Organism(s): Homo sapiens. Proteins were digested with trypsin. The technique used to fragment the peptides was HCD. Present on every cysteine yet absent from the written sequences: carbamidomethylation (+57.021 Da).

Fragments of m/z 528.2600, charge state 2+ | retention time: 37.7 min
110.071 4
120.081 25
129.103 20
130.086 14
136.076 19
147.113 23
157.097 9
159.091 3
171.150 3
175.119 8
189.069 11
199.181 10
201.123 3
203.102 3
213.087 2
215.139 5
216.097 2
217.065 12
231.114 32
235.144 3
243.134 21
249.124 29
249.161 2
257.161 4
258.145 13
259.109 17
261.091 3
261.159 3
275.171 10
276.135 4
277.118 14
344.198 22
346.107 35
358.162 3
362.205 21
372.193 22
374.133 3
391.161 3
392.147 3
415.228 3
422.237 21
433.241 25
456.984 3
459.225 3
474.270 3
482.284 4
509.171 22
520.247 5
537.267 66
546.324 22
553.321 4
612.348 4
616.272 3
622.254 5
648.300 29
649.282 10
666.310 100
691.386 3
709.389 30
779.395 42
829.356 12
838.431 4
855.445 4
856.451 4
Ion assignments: 147.11 (y1 +K), 275.17 (y2 +Q), 422.24 (y3 +F), 537.27 (y4 +D), 666.31 (y5 +Q(+0.98)), 779.40 (y6 +I), 277.12 (b2 +EF), 129.10 (y1-H2O), 130.09 (y1-NH3), 257.16 (y2-H2O), 258.15 (y2-NH3), 648.30 (y5-H2O), 649.28 (y5-NH3), 259.11 (b2-H2O), 372.19 (b3-H2O), 249.12 (a2), 362.21 (a3), 215.14 (int(IQ(+0.98)-CO)), 243.13 (int(IQ(+0.98))), 261.16 (int(FI)), 276.14 (int(FQ)), 358.16 (int(IQ(+0.98)D)), 391.16 (int(DFQ)), 392.15 (int(Q(+0.98)DF)), 120.08 (F immonium)
Sequence: EFIQ(+0.98)DFQK (very likely, 90%)
Elemental formula: C49H70N10O16
Theoretical neutral mass: 1054.4971 Da
Error: +7.9 ppm
Matched intensity: 60%
Backbone bonds with an ion: 6 of 7
Source protein: GTPase-activating protein and VPS9 domain-containing protein 1 (GAPVD1, Q14C86)
Taxon: Homo sapiens
Neutral mass: 1054.505 Da
Residues the ladder does not order: E1-F2